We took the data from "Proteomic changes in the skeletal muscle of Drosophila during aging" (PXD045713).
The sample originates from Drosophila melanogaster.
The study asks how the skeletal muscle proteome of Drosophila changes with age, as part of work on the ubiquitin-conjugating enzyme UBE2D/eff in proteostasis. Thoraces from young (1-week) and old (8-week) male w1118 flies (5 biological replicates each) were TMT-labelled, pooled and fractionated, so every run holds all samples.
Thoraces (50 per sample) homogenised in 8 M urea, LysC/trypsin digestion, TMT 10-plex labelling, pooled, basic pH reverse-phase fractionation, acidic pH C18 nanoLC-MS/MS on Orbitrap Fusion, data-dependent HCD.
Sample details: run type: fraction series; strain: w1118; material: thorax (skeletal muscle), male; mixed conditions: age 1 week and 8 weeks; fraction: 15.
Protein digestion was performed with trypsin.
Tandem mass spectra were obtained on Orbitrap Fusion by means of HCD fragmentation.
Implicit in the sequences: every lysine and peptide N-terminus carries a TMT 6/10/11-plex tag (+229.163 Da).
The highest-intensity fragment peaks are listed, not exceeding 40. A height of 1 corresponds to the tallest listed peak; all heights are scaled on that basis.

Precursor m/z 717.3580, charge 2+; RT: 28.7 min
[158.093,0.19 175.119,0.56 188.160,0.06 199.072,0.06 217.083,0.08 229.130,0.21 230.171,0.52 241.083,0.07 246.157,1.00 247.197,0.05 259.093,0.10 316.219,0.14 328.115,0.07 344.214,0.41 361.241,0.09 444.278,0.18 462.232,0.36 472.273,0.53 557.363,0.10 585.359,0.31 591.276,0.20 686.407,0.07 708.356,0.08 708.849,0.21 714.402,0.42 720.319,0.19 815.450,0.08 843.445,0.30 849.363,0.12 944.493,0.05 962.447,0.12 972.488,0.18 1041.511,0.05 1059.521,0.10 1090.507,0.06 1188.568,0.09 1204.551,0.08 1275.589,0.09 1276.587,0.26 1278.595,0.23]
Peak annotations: 175.12 = y1, 246.16 = y2, 462.23 = y4, 591.28 = y5, 720.32 = y6, 849.36 = y7, 962.45 = y8, 1090.51 = y9, 344.21 = b1, 472.27 = b2, 585.36 = b3, 714.40 = b4, 843.45 = b5, 972.49 = b6, 1059.52 = b7, 1188.57 = b8, 158.09 = y1-NH3, 229.13 = y2-NH3, 1041.51 = b7-H2O, 316.22 = a1, 444.28 = a2, 557.36 = a3, 686.41 = a4, 815.45 = a5, 944.49 = a6, 708.36 = prec-H2O(2+), 708.85 = prec-NH3(2+), 199.07 = internal ES-H2O, 217.08 = internal ES, 241.08 = internal EE-H2O, 259.09 = internal EE, 230.17 = tag ion
Ranking:
1) NQLEEESEAR | 99%
Theoretical neutral mass: 1432.6997 Da
Precursor mass error: +1.2 ppm
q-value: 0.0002
Source protein: Paramyosin, long form (Prm, P35415)
Location: 274-283
Species: Drosophila melanogaster
Residues whose order the peaks leave open: none